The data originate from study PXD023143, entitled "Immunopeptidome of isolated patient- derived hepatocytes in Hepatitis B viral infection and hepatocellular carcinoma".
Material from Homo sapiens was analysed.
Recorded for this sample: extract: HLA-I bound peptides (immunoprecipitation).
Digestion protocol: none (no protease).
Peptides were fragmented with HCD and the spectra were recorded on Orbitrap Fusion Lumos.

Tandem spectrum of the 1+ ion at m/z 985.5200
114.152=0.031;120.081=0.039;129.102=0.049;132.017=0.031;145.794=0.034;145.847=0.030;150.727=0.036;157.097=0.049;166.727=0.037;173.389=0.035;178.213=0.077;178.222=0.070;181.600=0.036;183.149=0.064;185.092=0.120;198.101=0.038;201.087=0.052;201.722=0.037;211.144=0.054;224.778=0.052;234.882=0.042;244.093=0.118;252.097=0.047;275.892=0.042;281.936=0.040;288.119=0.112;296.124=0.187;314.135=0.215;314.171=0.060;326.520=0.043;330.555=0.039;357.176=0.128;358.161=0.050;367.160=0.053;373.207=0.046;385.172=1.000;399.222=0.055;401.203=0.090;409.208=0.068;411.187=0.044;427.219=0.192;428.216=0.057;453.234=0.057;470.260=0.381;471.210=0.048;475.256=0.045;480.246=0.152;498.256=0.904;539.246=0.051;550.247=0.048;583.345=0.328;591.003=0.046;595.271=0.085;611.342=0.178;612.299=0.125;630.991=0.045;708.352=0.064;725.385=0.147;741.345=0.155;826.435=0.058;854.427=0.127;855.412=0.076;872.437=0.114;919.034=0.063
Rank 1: IPSEAINEL
Assignment confidence: 0.98
Modified residues: none; Elemental formula: C43H72N10O16; Backbone bonds with an ion: 7 of 8; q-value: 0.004; From protein: Antithrombin-III (SERPINC1, P01008); Taxon: Homo sapiens; Measured neutral mass: 984.513 Da
Assigned peaks: 385.172 is int(PSEA); 498.256 is b5; 470.260 is y4-H2O; 583.345 is a6; 314.135 is int(PSE); 427.219 is b4; 296.124 is int(PSE-H2O); 611.342 is b6; 480.246 is b5-H2O; 725.385 is b7; 357.176 is y3-H2O; 854.427 is b8; 612.299 is int(PSEAIN); 872.437 is y8; 288.119 is int(SEA); 401.203 is int(SEAI); 855.412 is y8-NH3; 409.208 is b4-H2O; 183.149 is a2; 708.352 is b7-NH3; 314.171 is int(EAI); 826.435 is a8; 428.216 is int(EAIN); 399.222 is a4; 211.144 is b2